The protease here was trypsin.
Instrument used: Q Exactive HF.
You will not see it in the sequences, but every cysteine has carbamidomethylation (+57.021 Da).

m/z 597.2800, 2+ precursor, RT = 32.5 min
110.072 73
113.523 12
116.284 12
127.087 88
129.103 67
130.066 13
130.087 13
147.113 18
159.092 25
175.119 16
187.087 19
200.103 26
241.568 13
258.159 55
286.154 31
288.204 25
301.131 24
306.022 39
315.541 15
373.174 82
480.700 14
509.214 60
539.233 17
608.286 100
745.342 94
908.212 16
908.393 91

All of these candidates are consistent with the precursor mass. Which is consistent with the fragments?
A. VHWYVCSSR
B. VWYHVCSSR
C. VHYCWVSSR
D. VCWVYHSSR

The answer is B. Matched b and y ion counts: 3 for A, 6 for B, 1 for C and 1 for D.

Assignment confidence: confident
Ions assigned: 110.072 [imm(H)], 159.092 [imm(W)], 175.119 [y1], 258.159 [a2], 286.154 [b2], 301.131 [internal YH], 373.174 [y6(2+)], 509.214 [y4], 539.233 [y8-NH3(2+)], 608.286 [y5], 745.342 [y6]